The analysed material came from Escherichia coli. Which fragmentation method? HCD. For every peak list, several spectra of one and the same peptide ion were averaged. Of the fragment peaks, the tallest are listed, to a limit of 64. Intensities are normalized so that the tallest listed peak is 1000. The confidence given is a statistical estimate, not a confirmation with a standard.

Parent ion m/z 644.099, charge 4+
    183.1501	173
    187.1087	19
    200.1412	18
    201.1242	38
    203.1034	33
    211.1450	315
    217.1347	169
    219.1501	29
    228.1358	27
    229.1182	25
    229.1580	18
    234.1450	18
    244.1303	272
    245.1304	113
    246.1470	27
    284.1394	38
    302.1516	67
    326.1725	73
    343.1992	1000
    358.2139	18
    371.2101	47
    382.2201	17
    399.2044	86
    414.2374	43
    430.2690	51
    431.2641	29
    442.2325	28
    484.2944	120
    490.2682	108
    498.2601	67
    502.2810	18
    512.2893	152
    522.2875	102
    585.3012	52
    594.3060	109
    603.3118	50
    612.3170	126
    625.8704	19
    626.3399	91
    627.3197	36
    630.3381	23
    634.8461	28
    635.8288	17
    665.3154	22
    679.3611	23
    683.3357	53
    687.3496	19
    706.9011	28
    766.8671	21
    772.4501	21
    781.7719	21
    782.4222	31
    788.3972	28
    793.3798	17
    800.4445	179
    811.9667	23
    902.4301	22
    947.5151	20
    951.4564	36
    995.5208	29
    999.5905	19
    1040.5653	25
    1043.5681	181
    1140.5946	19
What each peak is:
234.1450,y(2) +SK
430.2690,y(4) +PV
999.5905,y(9)
706.9011,y(12)++ +YHI
811.9667,y(14)++ +PI
781.7719,y(20)+++
788.3972,b(7)
951.4564,b(8) +Y
902.4301,b(15)++
683.3357,b(6)-H2O
203.1034,a(2)
First choice: TENTRVSYPIYHIDNIVKPVSK - fairly confident
PTMs: none; Molecular formula: C116H185N31O35; Theoretical neutral mass: 2572.3649 Da; Intensity explained: 7%; Bonds covered: 8 of 21; Species: Escherichia coli; Residues the ladder does not order: T1-E2, N3-S7, P9-I10, Y11-I13, D14-N15, I16-K18, P19-V20, S21-K22